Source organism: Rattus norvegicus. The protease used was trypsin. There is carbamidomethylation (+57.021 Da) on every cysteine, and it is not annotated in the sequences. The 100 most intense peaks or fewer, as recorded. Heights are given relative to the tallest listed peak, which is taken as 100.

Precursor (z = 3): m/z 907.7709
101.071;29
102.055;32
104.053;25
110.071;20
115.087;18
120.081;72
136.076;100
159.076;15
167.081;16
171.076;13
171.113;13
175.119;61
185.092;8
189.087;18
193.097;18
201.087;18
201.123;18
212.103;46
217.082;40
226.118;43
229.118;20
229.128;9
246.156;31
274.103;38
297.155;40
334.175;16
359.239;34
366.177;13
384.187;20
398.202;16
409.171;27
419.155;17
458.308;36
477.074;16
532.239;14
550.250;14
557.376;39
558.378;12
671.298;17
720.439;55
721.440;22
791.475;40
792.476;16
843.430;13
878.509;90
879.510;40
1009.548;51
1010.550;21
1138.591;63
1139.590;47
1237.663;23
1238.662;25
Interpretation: SEGYLYTPQASSAEVEMSAYVVLAR (confidence 0.99)
Modified residues: none
Elemental formula: C120H185N29O41S
Theoretical neutral mass: 2720.3003 Da
Share of listed intensity explained: 80%
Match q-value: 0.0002
Marked peaks: Imm-Y at 136.08, y8 at 878.51, y10 at 1138.59, y1 at 175.12, y6 at 720.44, y9 at 1009.55, y10 M+1 at 1139.59, PQ internal at 226.12, b2 at 217.08, y7 at 791.48, y8 M+1 at 879.51, PQA internal at 297.16, y5 at 557.38, b3 at 274.10, y4 at 458.31, y3 at 359.24, Imm-E at 102.06, y2 at 246.16, Imm-Q at 101.07, y11 M+1 at 1238.66, Imm-M at 104.05, y11 at 1237.66, y6 M+1 at 721.44, y9 M+1 at 1010.55, EV internal at 229.12, PQAS internal at 384.19, EV-CO internal at 201.12, a2 at 189.09, AE internal at 201.09, b4-H2O at 419.16, y7 M+1 at 792.48, GYL internal at 334.18, TPQA internal at 398.20, AS internal at 159.08, b5-H2O at 532.24, b5 at 550.25, y5 M+1 at 558.38, y2-NH3 at 229.13